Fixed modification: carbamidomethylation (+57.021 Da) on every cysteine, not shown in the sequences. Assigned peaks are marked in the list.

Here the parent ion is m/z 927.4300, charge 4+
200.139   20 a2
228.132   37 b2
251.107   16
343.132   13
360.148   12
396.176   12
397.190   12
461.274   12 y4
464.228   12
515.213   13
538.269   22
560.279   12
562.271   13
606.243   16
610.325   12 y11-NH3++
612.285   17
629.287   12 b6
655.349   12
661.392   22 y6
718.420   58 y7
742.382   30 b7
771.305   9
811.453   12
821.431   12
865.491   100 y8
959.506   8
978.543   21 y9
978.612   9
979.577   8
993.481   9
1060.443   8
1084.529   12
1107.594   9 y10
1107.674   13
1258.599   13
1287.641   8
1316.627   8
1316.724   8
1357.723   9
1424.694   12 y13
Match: NIDASQLLDDGNGENYVDYADGMEEIFGSLNSLK, 90%
Modified residues: none | Elemental formula: C158H240N40O61S | Calculated monoisotopic mass: 3705.6628 Da | Bond coverage: 10 of 33 | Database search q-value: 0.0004 | Species: Homo sapiens | Precursor neutral mass: 3705.691 Da

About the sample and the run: The biological source of the sample is Homo sapiens. Digestion: trypsin. The spectra were recorded on TripleTOF 5600.